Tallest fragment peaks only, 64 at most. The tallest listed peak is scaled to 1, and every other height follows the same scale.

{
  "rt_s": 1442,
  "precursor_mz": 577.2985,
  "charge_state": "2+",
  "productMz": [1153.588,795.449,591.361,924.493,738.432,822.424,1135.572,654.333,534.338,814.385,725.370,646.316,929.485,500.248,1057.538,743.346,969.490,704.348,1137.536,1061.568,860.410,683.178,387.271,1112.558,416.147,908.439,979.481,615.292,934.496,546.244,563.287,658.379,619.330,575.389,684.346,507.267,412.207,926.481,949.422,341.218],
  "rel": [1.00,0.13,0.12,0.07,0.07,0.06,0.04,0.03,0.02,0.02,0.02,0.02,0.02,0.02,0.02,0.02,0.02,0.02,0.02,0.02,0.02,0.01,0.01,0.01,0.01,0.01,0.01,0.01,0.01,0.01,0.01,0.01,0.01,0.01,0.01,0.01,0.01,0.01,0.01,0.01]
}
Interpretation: (fo)-RFPAFGFGAR, 35%
Precursor neutral mass: 1152.582 Da
Assigned peaks: y5 at 507.267 | y6 +F at 654.333 | y7 +A at 725.370 | y8 +P at 822.424 | y9 +F at 969.490 | b6 at 704.348 | b8 +FG at 908.439 | b9 +A at 979.481 | precursor at 1153.588

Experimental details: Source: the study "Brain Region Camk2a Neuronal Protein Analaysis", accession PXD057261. The material is from Mus musculus. Sample conditions: extract: BONCAT-labelled protein enrichment (DBCO beads). The protease here was trypsin. Instrument for these spectra: timsTOF Pro.